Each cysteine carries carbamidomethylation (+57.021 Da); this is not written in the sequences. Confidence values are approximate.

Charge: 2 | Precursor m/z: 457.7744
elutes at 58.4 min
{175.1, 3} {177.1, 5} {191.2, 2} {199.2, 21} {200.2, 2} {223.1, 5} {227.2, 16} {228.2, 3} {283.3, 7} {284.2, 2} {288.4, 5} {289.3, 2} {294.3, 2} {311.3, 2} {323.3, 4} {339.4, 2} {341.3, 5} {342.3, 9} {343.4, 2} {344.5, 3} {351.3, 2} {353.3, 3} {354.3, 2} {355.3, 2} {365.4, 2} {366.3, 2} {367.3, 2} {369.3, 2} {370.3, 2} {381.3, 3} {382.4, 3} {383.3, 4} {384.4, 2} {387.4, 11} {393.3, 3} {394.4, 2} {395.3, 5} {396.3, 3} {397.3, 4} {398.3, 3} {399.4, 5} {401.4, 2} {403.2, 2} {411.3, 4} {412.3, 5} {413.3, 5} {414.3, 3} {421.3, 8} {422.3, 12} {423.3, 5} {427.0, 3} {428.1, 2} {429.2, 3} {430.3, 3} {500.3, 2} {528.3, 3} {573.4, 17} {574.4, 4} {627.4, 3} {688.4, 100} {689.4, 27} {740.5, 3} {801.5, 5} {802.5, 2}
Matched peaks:
175.1  y1 +R
288.4  y2 +L
387.4  y3 +V
573.4  y4 +W
688.4  y5 +D
801.5  y6 +L
227.2  b2 +LL
342.3  b3 +D
528.3  b4 +W
627.4  b5 +V
740.5  b6 +L
369.3  y3-H2O
199.2  a2
500.3  a4
574.4  y4 M+1
689.4  y5 M+1
802.5  y6 M+1
Possible sequences: {"LLDWVLR": "high, 99%"}
Theoretical neutral mass: 913.5385 Da
Error: -4.7 ppm
From protein: Oxidoreductase, short-chain dehydrogenase/reductase family (PP_1274, Q88ND8)
Residues the ladder does not order: none

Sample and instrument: Organism of origin: Pseudomonas putida KT2440. Experimental condition: strain: KT2440; material: PHA granules; medium: M63 nitrogen-limited minimal medium with 15 mM sodium octanoate; time: 24 hours; extract: sucrose gradient granule isolation. Enzyme: trypsin. Instrument: LTQ Orbitrap Velos; fragmentation: CID. Fragment masses are of low resolution, good to about 0.5 m/z.